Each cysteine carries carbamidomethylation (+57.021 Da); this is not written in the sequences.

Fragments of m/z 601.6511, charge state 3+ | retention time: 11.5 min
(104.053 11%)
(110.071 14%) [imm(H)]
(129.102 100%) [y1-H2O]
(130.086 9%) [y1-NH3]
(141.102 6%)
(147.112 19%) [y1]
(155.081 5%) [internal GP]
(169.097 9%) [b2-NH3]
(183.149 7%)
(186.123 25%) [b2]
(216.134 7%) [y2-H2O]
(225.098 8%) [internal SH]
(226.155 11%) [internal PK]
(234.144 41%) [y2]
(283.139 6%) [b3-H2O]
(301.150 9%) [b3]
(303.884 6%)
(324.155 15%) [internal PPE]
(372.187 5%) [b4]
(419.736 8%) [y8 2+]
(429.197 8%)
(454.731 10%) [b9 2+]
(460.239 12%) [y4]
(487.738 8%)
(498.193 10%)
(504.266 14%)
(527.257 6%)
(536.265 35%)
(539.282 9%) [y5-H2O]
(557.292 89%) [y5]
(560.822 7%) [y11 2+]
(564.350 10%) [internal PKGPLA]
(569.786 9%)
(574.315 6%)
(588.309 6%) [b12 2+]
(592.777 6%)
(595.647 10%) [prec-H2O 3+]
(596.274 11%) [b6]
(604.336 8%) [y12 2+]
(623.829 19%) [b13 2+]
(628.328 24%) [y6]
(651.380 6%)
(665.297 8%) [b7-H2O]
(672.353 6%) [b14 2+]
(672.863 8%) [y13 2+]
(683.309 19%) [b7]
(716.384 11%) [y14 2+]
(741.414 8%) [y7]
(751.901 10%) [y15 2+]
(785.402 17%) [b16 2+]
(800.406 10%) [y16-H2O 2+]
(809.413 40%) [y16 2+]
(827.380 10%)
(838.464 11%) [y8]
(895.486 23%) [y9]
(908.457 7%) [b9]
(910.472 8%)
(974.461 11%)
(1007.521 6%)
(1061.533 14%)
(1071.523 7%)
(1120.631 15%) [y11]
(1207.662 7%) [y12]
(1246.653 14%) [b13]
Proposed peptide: GKDASHSPKGPLAPPESK, confident, 99%
Monoisotopic mass: 1801.9323 Da; Explained intensity: 79%; Protein match: Nascent polypeptide-associated complex subunit alpha, muscle-specific form (NACA, E9PAV3); Order not shown by the fragments: G1-K2, P8-K9, P15-E16

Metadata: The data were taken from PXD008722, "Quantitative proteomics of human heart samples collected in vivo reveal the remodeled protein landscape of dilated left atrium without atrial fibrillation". Material from Homo sapiens was analysed. Digest: trypsin. MS2 spectra: HCD, acquired on Q Exactive.